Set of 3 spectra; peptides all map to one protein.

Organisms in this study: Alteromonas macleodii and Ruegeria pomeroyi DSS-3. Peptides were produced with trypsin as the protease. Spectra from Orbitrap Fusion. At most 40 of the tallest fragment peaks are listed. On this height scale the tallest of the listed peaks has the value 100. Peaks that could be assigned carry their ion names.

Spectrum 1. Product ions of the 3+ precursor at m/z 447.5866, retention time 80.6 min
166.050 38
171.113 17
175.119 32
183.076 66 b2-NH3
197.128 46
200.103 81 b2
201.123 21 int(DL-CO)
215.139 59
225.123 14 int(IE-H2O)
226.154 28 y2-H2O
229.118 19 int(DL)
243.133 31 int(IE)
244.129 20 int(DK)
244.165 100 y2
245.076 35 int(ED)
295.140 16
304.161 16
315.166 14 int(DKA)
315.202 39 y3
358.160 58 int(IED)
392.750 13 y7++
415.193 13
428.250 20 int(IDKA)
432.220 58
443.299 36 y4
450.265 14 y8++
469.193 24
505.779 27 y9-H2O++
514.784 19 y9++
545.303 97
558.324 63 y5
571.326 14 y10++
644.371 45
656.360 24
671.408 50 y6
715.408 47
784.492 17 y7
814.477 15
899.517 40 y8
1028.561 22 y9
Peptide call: AQIEDLIDKAPK (confident, 99%)
Likely also present: LTNPTVAVLQER (3+), giving y1 175.119, b2 215.139, y2 304.161, y3 432.220, y4 545.303, y5 644.371, y6 715.408, y7 814.477

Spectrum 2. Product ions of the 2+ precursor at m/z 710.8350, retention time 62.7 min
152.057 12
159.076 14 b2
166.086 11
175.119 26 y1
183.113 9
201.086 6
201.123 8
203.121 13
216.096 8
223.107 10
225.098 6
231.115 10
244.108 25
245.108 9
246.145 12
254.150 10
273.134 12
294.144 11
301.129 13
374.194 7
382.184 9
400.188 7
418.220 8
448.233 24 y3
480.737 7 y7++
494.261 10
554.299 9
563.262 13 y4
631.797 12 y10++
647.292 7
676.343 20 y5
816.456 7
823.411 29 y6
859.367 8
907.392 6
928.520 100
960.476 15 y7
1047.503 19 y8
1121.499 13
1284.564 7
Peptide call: SASQSHFIDLC[+57.0215]R (confident, 99%)

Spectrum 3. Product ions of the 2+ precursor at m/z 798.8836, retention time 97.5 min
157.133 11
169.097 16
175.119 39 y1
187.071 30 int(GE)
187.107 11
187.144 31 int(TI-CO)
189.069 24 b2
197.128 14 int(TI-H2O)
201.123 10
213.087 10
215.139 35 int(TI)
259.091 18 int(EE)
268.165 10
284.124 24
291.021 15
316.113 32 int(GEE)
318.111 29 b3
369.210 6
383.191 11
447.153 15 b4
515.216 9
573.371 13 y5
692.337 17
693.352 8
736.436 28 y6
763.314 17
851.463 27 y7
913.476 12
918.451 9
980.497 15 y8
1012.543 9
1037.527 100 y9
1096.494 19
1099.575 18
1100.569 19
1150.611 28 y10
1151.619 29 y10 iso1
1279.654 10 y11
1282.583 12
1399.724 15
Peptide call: MGEELGEDYTIALR (confident, 99%)

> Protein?
site-specific DNA-methyltransferase (adenine-specific) (SPO1926, Q5LS45, Ruegeria pomeroyi).

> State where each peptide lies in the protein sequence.
SASQSHFIDLCR (19-30), AQIEDLIDKAPK (331-342), MGEELGEDYTIALR (504-517).

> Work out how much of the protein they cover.
Coverage 4% (38/965 residues).